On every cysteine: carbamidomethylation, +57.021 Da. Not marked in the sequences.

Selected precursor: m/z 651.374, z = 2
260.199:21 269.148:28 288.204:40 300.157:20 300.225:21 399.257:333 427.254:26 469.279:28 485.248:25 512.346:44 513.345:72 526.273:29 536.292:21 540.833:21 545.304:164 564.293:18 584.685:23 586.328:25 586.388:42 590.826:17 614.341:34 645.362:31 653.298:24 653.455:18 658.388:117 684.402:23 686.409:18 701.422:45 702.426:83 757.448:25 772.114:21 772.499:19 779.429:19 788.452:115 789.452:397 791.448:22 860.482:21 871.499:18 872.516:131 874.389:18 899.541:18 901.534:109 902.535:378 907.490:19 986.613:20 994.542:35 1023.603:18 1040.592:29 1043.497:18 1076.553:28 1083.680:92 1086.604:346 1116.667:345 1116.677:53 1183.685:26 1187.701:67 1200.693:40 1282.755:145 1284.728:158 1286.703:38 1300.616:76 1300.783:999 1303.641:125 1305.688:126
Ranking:
1) TLSQK(+86.04)IQELR: low, 40%
Neutral mass: 1300.733 Da
Explained peaks: 288.20 y(2) +LR, 545.30 y(4) +QE, 658.39 y(5) +I, 872.52 y(6) +K(+86.04), 1200.69 y(9) +LSQ, 757.45 b(6)

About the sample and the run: The sample derives from Mus musculus. Experimental condition: material: kidney. Proteins were proteolysed with trypsin. Acquisition instrument: timsTOF Pro. Fragment m/z values are singly charged equivalents where a charge could be assigned, and as recorded otherwise.